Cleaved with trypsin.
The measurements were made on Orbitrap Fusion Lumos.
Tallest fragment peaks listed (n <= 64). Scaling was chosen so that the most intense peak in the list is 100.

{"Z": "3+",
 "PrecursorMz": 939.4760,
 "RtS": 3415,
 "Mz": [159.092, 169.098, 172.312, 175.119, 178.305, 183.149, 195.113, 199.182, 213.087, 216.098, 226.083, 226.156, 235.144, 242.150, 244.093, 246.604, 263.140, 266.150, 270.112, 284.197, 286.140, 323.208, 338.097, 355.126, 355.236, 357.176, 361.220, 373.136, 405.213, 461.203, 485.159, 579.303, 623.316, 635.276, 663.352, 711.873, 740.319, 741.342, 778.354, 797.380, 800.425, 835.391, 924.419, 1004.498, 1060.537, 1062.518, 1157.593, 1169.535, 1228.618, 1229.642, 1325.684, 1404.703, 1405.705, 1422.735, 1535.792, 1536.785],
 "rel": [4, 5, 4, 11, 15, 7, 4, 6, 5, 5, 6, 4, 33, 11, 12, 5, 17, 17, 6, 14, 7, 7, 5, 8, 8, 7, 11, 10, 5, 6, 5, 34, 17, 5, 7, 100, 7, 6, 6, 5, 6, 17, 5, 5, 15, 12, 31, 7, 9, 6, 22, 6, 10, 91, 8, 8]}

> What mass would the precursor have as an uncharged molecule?
The value is 2815.406 Da, the product of (m/z − 1.00728) and 3.

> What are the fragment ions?
- 175.119: y1 +R
- 361.220: y3 +VS
- 623.316: y5 +FD
- 835.391: y7 +PD
- 1060.537: y9 +PK
- 1157.593: y10 +P
- 579.303: y10(2+)
- 1228.618: y11 +A
- 1325.684: y12 +P
- 663.352: y12(2+)
- 1422.735: y13 +P
- 711.873: y13(2+)
- 263.140: b2 +YV
- 635.276: b5 +ENE
- 1404.703: y13-H2O
- 1405.705: y13-NH3
- 235.144: a2
- 169.098: internal-PA
- 195.113: internal-PP
- 213.087: internal-PD
- 216.098: internal-EN-CO
- 226.083: internal-EN-H2O
- 226.156: internal-PK
- 242.150: internal-AGI
- 244.093: internal-EN
- 266.150: internal-PPA
- 284.197: internal-GII
- 323.208: internal-PPK
- 355.126: internal-ENE-H2O
- 355.236: internal-AGII
- 373.136: internal-ENE
- 405.213: internal-YAGI

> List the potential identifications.
YVENEEYAGIIIPPAPPKPDFDVSR (0.99)

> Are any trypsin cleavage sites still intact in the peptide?
Zero missed sites.

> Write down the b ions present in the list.
b2 and b5.

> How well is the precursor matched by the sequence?
Calculated m/z 939.4762 implies an error of -0.2 ppm.

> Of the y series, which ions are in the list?
y1, y3, y5, y7, y9, y10, y11, y12 and y13.